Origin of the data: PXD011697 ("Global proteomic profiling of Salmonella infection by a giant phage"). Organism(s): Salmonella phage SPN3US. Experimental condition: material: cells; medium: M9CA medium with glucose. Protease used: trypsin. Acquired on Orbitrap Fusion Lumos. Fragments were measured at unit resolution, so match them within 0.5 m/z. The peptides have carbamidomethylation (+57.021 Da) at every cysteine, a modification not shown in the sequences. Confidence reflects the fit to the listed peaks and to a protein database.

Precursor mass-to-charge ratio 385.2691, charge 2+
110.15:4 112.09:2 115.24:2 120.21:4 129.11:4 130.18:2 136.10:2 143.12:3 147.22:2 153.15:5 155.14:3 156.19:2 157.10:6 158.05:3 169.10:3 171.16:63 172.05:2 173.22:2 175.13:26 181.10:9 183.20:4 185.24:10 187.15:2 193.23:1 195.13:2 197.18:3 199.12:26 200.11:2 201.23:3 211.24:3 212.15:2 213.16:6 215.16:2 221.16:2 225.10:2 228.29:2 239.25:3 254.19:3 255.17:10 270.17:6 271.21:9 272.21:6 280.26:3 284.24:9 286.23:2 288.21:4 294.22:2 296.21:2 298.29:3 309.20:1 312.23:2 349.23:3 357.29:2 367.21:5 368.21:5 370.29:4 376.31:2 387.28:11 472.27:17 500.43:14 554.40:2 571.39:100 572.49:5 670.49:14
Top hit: VVALVIR (high)
Molecular formula: C36H68N10O8; Monoisotopic mass: 768.5222 Da; Observed mass: 768.524 Da; Order taken from the database: none
Fragment annotation:
110.15 4 ?
112.09 2 ?
115.24 2 ?
120.21 4 ?
129.11 4 ?
130.18 2 ?
136.10 2 ?
143.12 3 ?
147.22 2 ?
153.15 5 ?
155.14 3 ?
156.19 2 ?
157.10 6 y1-H2O
158.05 3 ?
169.10 3 ?
171.16 63 a2
172.05 2 ?
173.22 2 ?
175.13 26 y1
181.10 9 b2-H2O
183.20 4 ?
185.24 10 ?
187.15 2 ?
193.23 1 ?
195.13 2 ?
197.18 3 ?
199.12 26 b2
200.11 2 ?
201.23 3 ?
211.24 3 ?
212.15 2 ?
213.16 6 ?
215.16 2 ?
221.16 2 ?
225.10 2 ?
228.29 2 ?
239.25 3 ?
254.19 3 ?
255.17 10 ?
270.17 6 ?
271.21 9 y2-NH3
272.21 6 ?
280.26 3 ?
284.24 9 ?
286.23 2 y5++
288.21 4 y2
294.22 2 ?
296.21 2 ?
298.29 3 ?
309.20 1 ?
312.23 2 ?
349.23 3 ?
357.29 2 ?
367.21 5 ?
368.21 5 ?
370.29 4 y3-NH3
376.31 2 ?
387.28 11 y3
472.27 17 ?
500.43 14 y4
554.40 2 y5-NH3
571.39 100 y5
572.49 5 y5 isotope
670.49 14 y6